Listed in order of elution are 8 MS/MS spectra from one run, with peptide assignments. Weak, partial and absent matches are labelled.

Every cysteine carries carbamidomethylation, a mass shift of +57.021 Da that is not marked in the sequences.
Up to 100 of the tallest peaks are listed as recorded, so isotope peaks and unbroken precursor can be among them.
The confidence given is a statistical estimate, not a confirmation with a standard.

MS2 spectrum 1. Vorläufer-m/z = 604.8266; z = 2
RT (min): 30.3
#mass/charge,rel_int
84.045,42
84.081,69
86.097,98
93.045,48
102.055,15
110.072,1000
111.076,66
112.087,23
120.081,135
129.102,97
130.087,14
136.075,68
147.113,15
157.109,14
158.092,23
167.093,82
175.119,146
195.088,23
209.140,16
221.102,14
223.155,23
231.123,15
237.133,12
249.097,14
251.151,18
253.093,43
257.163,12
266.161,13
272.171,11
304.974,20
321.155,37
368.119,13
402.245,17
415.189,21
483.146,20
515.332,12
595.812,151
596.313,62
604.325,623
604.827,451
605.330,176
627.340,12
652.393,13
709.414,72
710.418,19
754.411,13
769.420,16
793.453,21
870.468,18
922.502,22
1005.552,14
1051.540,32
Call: REEVIAATYR isolated at M+1 0.99
What each peak is:
- 84.045: imm. E-H2O
- 86.097: imm. L/I
- 102.055: imm. E
- 112.087: imm. R-NH3
- 136.075: imm. Y
- 157.109: y1-H2O
- 158.092: y1-NH3
- 175.119: y1
- 321.155: y2-NH3
- 415.189: b3
- 595.812: p-NH3²⁺
- 596.313: p-NH3²⁺+i
- 604.325: p²⁺
- 604.827: p²⁺+i
- 605.330: p²⁺+2i
- 627.340: b5
- 769.420: b7
- 793.453: y7
- 870.468: b8
- 922.502: y8
- 1051.540: y9

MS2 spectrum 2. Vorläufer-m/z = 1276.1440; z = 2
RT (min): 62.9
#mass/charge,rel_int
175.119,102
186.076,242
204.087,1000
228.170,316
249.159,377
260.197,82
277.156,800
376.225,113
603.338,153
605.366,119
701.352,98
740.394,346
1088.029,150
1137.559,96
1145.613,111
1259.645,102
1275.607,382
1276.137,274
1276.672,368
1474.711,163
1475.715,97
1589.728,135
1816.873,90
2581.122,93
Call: YIVKTENLDTNDYLQHDIDLK isolated at M+1 0.99
What each peak is:
- 228.170: int. VK
- 249.159: a2
- 260.197: y2
- 277.156: b2
- 376.225: b3
- 603.338: y5
- 605.366: b5
- 740.394: y6
- 1088.029: y18²⁺
- 1137.559: y19²⁺
- 1259.645: y10
- 1474.711: y12
- 1475.715: y12+i
- 1589.728: y13
- 1816.873: y15

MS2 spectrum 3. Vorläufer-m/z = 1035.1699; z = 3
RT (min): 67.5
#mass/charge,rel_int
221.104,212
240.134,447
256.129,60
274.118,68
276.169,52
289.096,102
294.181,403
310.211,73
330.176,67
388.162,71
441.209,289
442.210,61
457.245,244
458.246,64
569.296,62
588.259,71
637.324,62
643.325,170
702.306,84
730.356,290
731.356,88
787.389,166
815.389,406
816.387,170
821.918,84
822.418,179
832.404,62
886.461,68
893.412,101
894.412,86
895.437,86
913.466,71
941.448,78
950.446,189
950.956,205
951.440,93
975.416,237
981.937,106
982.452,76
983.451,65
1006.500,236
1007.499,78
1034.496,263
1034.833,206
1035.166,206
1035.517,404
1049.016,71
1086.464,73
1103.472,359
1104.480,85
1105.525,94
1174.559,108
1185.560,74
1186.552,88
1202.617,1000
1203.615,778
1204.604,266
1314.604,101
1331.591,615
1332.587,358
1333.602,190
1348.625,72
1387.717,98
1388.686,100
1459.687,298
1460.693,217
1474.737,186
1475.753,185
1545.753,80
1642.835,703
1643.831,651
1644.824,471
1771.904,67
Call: not identified

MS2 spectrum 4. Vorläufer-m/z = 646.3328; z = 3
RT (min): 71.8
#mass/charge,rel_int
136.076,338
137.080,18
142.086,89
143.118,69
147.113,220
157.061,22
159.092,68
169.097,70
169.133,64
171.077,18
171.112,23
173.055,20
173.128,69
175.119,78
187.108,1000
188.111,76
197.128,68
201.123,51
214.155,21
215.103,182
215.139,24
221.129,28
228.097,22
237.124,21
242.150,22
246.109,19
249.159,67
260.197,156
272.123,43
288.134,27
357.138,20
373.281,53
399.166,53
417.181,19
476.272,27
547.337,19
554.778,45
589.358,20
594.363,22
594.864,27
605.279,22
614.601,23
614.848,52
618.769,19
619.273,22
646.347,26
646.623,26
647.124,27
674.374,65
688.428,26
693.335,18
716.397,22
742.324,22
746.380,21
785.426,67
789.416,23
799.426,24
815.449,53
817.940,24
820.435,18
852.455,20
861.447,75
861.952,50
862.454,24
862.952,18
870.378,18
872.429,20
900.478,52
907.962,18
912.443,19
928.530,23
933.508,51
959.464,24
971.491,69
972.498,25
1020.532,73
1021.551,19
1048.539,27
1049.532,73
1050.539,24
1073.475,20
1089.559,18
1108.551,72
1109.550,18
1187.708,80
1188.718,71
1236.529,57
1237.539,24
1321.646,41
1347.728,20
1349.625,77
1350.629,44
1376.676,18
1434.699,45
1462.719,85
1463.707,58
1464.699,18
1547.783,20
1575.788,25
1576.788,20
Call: DVSGTECPGDRLYILIK isolated at M+1 0.99
What each peak is:
- 136.076: imm. Y
- 137.080: imm. Y+i
- 147.113: y1
- 173.055: int. GD
- 187.108: a2
- 188.111: a2+i
- 215.103: b2
- 228.097: int. SGT-H2O
- 246.109: int. SGT
- 260.197: y2
- 373.281: y3
- 594.363: y10²⁺
- 594.864: y10²⁺+i
- 674.374: y11²⁺
- 789.416: y13²⁺
- 817.940: y14²⁺
- 852.455: y15-H2O²⁺
- 861.447: y15²⁺
- 861.952: y15²⁺+i
- 862.454: y15²⁺+2i
- 862.952: y15²⁺+3i
- 1187.708: y10
- 1188.718: y10+i
- 1347.728: y11

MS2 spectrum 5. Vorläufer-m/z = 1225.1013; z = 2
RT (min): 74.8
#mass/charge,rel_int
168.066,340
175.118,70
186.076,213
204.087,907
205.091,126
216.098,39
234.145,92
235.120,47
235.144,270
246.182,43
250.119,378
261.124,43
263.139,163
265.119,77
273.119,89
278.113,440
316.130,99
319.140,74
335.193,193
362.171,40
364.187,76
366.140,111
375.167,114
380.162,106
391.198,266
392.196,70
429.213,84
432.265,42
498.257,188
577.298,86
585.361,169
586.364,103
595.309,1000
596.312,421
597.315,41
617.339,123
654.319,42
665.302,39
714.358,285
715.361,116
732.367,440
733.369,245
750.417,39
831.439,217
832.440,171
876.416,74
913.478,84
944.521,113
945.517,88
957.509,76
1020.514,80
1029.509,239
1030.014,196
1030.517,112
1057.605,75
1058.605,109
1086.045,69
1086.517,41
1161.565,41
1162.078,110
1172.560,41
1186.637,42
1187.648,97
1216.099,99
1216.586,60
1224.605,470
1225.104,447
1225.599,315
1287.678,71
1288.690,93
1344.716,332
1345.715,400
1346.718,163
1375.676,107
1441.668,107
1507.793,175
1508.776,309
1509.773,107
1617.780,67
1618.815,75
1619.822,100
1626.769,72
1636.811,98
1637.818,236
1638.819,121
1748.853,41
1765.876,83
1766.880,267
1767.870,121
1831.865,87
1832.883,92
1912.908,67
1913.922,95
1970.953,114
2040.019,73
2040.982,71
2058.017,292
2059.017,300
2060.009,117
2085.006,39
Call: NYIPEVDLETRIESGDGQWVK isolated at M+1 0.35
What each peak is:
- 246.182: y2
- 250.119: a2
- 278.113: b2
- 391.198: b3
- 432.265: y3
- 617.339: y5
- 714.358: y6-H2O
- 715.361: y6-H2O+i
- 732.367: y6
- 733.369: y6+i
- 876.416: y8
- 1020.514: y18-H2O²⁺
- 1029.509: y18²⁺
- 1030.014: y18²⁺+i
- 1030.517: y18²⁺+2i
- 1086.045: y19²⁺
- 1216.099: p-NH3²⁺
- 1224.605: p²⁺
- 1225.104: p²⁺+i
- 1225.599: p²⁺+2i
- 1375.676: y12
- 1831.865: b16
- 1832.883: b16+i
- 2040.019: y18-H2O
- 2040.982: y18-NH3
- 2058.017: y18
- 2059.017: y18+i
- 2060.009: y18+2i

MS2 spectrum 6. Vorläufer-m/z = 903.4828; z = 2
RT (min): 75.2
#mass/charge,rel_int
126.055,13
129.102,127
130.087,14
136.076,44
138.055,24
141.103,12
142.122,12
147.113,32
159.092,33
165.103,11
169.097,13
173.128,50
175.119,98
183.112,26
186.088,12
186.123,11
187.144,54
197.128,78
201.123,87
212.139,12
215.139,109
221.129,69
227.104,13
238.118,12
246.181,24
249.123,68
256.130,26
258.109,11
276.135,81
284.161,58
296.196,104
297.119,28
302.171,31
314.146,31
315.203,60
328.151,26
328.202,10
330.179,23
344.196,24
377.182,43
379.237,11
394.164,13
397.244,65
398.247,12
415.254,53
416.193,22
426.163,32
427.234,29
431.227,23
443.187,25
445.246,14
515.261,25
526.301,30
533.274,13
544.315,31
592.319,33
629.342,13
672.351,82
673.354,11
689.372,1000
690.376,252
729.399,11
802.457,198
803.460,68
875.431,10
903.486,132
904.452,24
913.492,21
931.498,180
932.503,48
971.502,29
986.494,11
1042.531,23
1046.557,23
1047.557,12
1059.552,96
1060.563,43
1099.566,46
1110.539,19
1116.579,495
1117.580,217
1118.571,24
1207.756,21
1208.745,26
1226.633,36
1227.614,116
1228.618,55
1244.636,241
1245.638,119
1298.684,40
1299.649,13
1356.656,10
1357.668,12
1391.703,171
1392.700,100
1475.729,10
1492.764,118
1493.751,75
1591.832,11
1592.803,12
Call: LTVTFQGQEIPGGGFVR 0.75
What each peak is:
- 173.128: int. TV-CO
- 175.119: y1
- 183.112: int. TV-H2O
- 186.088: int. QG
- 187.144: a2
- 197.128: b2-H2O
- 201.123: int. TV
- 215.139: b2
- 221.129: int. TF-CO
- 249.123: int. TF
- 258.109: int. QE
- 276.135: int. FQ
- 284.161: int. TVT-H2O
- 296.196: b3-H2O
- 302.171: int. TVT
- 314.146: int. QGQ
- 377.182: int. TFQ
- 397.244: b4-H2O
- 398.247: b4-H2O+i
- 415.254: b4
- 416.193: int. PGGGF
- 443.187: int. QGQE
- 515.261: int. PGGGFV
- 544.315: b5-H2O
- 592.319: y6
- 672.351: y7-NH3
- 673.354: y7-NH3+i
- 689.372: y7
- 690.376: y7+i
- 729.399: b7-H2O
- 802.457: y8
- 803.460: y8+i
- 903.486: p²⁺
- 913.492: y9-H2O
- 931.498: y9
- 932.503: y9+i
- 986.494: b9-H2O
- 1042.531: y10-NH3
- 1059.552: y10
- 1060.563: y10+i
- 1116.579: y11
- 1117.580: y11+i
- 1226.633: y12-H2O
- 1227.614: y12-NH3
- 1228.618: y12-NH3+i
- 1244.636: y12
- 1245.638: y12+i
- 1391.703: y13
- 1392.700: y13+i
- 1475.729: y14-NH3
- 1492.764: y14
- 1591.832: y15

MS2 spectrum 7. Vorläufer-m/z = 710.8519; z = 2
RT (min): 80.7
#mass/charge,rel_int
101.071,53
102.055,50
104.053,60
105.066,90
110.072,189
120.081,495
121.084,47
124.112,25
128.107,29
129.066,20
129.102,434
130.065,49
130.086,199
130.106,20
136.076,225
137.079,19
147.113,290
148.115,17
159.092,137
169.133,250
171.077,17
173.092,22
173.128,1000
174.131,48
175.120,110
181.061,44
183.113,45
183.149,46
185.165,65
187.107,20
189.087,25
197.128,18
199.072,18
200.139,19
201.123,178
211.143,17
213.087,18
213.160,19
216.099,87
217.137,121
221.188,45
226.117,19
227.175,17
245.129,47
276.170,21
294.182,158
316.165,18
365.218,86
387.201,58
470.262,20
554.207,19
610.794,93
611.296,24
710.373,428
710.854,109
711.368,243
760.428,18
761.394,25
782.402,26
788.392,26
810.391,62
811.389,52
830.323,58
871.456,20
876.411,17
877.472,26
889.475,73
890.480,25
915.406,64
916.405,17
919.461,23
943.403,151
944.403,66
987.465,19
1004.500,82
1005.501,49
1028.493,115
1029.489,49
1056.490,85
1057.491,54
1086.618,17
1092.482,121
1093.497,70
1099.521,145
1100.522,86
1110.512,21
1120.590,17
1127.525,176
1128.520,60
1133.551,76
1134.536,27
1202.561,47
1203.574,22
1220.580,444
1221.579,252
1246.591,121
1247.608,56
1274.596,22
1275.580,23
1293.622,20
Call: SISEDEFLIAFK + a sodium ion in place of a proton (+21.982 Da) (site open) 0.90
What each peak is:
- 102.055: imm. E
- 120.081: imm. F
- 121.084: imm. F+i
- 129.102: y1-H2O
- 130.086: y1-NH3
- 130.106: y1-H2O+i
- 147.113: y1
- 148.115: y1+i
- 173.128: a2
- 174.131: a2+i
- 183.113: b2-H2O
- 201.123: b2
- 227.175: int. LI
- 276.170: y2-H2O
- 294.182: y2
- 365.218: y3
- 610.794: y10²⁺
- 611.296: y10²⁺+i
- 710.854: p²⁺
- 830.323: b7
- 889.475: y7
- 890.480: y7+i
- 915.406: a8
- 916.405: a8+i
- 943.403: b8
- 944.403: b8+i
- 1004.500: y8
- 1005.501: y8+i
- 1028.493: a9
- 1029.489: a9+i
- 1056.490: b9
- 1057.491: b9+i
- 1099.521: a10
- 1100.522: a10+i
- 1127.525: b10
- 1128.520: b10+i
- 1133.551: y9
- 1202.561: y10-H2O
- 1203.574: y10-H2O+i
- 1220.580: y10
- 1221.579: y10+i
- 1246.591: a11
- 1274.596: b11

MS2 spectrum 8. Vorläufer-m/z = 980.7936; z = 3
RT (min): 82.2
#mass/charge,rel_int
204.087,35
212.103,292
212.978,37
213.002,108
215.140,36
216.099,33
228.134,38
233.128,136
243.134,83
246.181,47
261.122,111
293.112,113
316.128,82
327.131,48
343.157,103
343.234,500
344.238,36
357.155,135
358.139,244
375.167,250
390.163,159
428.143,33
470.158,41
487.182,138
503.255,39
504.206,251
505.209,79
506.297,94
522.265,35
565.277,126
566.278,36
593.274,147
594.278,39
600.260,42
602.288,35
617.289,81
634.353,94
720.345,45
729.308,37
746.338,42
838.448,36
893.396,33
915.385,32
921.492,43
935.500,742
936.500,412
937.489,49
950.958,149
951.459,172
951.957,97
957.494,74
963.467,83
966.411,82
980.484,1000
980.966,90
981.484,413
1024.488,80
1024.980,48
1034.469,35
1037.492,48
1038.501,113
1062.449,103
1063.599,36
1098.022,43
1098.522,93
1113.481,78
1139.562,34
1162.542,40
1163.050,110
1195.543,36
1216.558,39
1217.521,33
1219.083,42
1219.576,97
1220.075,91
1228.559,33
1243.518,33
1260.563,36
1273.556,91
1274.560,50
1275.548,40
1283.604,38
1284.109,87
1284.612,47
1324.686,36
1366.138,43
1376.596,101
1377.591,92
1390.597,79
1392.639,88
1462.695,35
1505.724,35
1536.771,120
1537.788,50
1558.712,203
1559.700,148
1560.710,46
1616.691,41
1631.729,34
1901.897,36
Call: none found

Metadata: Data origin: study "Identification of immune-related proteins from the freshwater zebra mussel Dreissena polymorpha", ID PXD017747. In terms of species, the sample is from Dreissena polymorpha. Proteins were cut into peptides with trypsin. Data acquired on Q Exactive HF.